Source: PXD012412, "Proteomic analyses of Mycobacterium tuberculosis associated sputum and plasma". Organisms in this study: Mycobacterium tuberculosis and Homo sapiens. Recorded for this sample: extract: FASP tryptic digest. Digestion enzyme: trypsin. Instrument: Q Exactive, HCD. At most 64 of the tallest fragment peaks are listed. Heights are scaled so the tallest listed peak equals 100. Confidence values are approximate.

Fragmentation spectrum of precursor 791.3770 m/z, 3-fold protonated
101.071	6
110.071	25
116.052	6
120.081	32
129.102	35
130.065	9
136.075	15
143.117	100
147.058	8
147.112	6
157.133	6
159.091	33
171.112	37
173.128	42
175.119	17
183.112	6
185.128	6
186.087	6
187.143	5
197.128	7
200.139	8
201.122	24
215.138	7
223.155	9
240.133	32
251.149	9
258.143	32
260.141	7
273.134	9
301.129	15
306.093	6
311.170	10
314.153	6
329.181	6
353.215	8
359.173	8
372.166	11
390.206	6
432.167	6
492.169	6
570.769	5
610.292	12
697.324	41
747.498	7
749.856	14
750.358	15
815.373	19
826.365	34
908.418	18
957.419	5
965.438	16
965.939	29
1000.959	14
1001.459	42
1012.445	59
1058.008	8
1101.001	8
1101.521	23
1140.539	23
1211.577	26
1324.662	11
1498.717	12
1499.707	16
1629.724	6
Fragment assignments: none
Sequence: unknown